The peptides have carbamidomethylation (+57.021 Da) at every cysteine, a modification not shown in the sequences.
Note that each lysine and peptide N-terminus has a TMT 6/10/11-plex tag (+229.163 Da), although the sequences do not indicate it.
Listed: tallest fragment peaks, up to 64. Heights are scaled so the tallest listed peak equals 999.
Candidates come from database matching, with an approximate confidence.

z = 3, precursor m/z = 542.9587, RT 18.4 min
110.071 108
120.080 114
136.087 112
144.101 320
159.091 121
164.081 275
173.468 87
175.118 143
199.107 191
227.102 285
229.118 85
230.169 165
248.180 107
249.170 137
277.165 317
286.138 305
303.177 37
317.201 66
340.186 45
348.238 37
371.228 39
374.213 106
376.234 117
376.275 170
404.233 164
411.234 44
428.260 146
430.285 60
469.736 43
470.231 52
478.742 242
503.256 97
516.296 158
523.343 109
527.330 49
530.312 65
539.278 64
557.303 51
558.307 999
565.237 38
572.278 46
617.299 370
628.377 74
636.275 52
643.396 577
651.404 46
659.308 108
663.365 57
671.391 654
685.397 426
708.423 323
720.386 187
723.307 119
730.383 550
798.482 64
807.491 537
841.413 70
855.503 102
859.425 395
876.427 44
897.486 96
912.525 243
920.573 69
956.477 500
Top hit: SSPGLPELNEAQR
Certainty: 99%
Other contenders: none found
Modifications: only the fixed ones; Formula: C66[13C]4H116N19[15N]O24; Calculated monoisotopic mass: 1625.8576 Da; Precursor mass error: -2.0 ppm; Intensity explained: 51%; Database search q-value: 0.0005; From protein: Putative COP9 signalosome protein (CTHT_0059120, G0SD66); Protein's organism: Chaetomium thermophilum; Precursor neutral mass: 1625.854 Da
Annotation: 175.118 -> y_1, 199.107 -> internal PE-CO, 227.102 -> internal PE, 230.169 -> intact tag, 303.177 -> y_2, 317.201 -> b_1, 340.186 -> internal LPE, 374.213 -> y_3, 404.233 -> b_2, 469.736 -> y_8-H2O++, 470.231 -> y_8-NH3++, 478.742 -> y_8++, 503.256 -> y_4, 530.312 -> a_4, 558.307 -> b_4, 617.299 -> y_5, 643.396 -> a_5, 671.391 -> b_5, 730.383 -> y_6, 841.413 -> y_7-H2O, 859.425 -> y_7, 897.486 -> b_7, 956.477 -> y_8

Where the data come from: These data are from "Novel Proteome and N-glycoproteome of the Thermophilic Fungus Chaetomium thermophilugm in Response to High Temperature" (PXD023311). The analysed material came from Thermochaetoides thermophila. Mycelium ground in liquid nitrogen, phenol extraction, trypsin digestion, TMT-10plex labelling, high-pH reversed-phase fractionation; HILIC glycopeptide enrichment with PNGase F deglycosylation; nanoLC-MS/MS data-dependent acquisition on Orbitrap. Conditions of this sample: strain: CGMCC 3.17990; material: mycelium; medium: CCM medium; time: 3 days growth; temperature: 30, 50 and 55 °C mixed in one TMT set; fraction: 11. Proteolysis: trypsin. Instrument used: Q Exactive Plus. Fragmentation used: HCD.